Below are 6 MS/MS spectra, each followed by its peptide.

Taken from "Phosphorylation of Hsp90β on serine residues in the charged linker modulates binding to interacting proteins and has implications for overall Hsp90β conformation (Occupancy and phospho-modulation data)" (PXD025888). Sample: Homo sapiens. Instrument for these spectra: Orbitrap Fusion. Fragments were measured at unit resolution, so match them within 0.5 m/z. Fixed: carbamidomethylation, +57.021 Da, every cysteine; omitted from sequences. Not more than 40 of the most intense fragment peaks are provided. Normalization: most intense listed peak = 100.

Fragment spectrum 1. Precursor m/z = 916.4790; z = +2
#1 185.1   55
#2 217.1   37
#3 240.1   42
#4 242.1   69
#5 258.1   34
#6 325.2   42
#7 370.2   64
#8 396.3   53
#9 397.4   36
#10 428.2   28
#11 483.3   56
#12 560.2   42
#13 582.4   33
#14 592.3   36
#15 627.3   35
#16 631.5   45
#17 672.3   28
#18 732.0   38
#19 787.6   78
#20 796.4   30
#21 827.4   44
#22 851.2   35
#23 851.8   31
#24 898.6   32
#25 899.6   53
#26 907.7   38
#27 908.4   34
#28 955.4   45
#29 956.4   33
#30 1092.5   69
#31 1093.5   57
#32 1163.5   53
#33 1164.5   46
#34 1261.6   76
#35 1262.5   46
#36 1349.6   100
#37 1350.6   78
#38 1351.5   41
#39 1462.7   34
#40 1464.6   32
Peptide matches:
- LQQLGEAHQAETEVLR(+10.01) (prob. 0.99)
Matched intensity: 53%
Ion assignments:
y1 185.1
y5 627.3
y7 827.4
y8 955.4
y9 1092.5
y10 1163.5
y10(2+) 582.4
y12 1349.6
y13 1462.7
y13(2+) 732.0
y14(2+) 796.4
b2 242.1
b3 370.2
b4 483.3
parent-H2O(2+) 907.7
y8 isotope 956.4
y9 isotope 1093.5
y10 isotope 1164.5
y12 isotope 1350.6

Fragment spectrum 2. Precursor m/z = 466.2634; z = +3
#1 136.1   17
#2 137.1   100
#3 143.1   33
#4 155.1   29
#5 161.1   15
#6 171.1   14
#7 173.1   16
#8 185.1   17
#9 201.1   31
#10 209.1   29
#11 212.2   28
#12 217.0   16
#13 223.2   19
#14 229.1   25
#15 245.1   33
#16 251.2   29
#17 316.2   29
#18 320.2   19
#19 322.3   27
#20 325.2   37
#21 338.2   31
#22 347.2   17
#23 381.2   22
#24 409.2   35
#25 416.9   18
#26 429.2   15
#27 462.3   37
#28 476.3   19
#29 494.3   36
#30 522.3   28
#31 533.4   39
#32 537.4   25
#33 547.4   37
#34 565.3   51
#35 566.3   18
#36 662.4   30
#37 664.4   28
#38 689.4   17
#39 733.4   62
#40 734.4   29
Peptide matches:
- K(+8.01)LDEAVAEAHLGK(+8.01) (prob. 0.99)
Matched intensity: 53%
Ion assignments:
y1 155.1
y2 212.2
y3 325.2
y4 462.3
y5 533.4
y6 662.4
y7 733.4
y8(2+) 416.9
b4 494.3
b5 565.3
b6 664.4
y1-H2O 137.1
b3-H2O 347.2
b4-H2O 476.3
b5-H2O 547.4
b5 isotope 566.3
y7 isotope 734.4

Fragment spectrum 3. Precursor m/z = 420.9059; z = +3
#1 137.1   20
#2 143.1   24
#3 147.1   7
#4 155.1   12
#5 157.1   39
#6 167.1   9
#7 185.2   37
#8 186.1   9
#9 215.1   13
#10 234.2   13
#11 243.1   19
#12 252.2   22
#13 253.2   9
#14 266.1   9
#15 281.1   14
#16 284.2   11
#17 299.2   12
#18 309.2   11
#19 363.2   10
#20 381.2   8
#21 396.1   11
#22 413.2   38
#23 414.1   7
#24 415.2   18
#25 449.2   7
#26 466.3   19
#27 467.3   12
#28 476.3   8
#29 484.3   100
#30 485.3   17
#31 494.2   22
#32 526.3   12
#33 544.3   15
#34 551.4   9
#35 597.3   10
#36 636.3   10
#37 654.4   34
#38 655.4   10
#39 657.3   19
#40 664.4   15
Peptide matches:
- K(+8.01)DEILGIANNR(+10.01) (prob. 0.99)
Matched intensity: 60%
Ion assignments:
y1 185.2
y2 299.2
y3 413.2
y4 484.3
y5 597.3
y6 654.4
b2 252.2
b3 381.2
b4 494.2
b6 664.4
y1-H2O 167.1
y2-H2O 281.1
b2-H2O 234.2
b3-H2O 363.2
b4-H2O 476.3
y4-H2O or a4 466.3
parent-H2O(3+) 415.2
y3 isotope 414.1
y4 isotope 485.3
y6 isotope 655.4

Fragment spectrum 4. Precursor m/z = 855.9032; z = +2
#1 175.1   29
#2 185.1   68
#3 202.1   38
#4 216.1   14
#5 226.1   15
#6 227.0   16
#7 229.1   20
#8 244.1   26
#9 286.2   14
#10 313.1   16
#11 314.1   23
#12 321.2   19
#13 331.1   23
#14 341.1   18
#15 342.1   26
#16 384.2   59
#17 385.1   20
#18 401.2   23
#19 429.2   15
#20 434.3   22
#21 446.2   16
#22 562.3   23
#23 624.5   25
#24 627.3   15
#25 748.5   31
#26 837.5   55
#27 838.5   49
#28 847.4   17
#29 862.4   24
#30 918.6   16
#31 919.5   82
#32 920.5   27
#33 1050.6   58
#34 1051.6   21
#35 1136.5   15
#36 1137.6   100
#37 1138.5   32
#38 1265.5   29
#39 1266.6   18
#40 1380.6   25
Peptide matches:
- SNEDQSMGNWQIK(+8.01)R(+10.01) (prob. 0.99)
Matched intensity: 62%
Ion assignments:
y1 185.1
y2 321.2
y3 434.3
y4 562.3
y5 748.5
y6 862.4
y7 919.5
y8 1050.6
y9 1137.6
y10 1265.5
y11 1380.6
b2 202.1
b3 331.1
b4 446.2
y10-H2O(2+) 624.5
b3-H2O 313.1
b3-NH3 314.1
b4-NH3 429.2
y7 isotope 920.5
y8 isotope 1051.6
y9 isotope 1138.5
y10 isotope 1266.6

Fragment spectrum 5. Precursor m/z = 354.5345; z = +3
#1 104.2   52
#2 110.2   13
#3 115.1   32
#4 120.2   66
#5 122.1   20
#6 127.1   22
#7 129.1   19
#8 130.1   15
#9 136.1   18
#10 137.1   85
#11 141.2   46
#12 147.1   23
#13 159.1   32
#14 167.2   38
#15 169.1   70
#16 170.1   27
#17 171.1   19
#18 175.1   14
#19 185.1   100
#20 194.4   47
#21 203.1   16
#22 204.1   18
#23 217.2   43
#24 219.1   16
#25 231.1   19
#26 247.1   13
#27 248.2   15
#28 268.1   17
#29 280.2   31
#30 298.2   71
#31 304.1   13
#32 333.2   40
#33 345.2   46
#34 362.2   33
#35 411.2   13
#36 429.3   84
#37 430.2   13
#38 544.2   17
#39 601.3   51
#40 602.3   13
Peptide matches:
- GK(+8.01)PAVGDMLR(+10.01) (prob. 0.99)
Matched intensity: 37%
Ion assignments:
y1 185.1
y2 298.2
y3 429.3
y4 544.2
y5 601.3
b4 362.2
b5(2+) 231.1
y2-H2O 280.2
y3-H2O 411.2
Imm-M 104.2
y3 isotope 430.2
y5 isotope 602.3

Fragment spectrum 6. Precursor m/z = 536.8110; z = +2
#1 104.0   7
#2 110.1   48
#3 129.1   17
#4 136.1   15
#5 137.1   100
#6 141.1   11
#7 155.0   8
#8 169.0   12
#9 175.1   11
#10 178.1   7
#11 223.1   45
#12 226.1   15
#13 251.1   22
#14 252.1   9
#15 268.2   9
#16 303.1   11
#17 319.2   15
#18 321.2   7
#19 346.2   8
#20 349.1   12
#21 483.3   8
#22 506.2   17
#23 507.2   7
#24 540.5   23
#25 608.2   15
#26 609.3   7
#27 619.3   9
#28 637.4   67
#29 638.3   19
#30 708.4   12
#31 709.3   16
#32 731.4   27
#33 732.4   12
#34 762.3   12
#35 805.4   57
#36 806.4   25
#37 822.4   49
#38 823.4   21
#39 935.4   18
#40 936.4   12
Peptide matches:
- MK(+8.01)PAPGTGGLK(+8.01) (prob. 0.99)
Matched intensity: 47%
Ion assignments:
y1 155.0
y5 483.3
y7 637.4
y7(2+) 319.2
y8 708.4
y9 805.4
y1-H2O 137.1
y7-H2O 619.3
b8-NH3 731.4
b2-NH3 or y2-NH3 251.1
b2 or y2 268.2
y7 isotope 638.3
b8-NH3 isotope 732.4
y9 isotope 806.4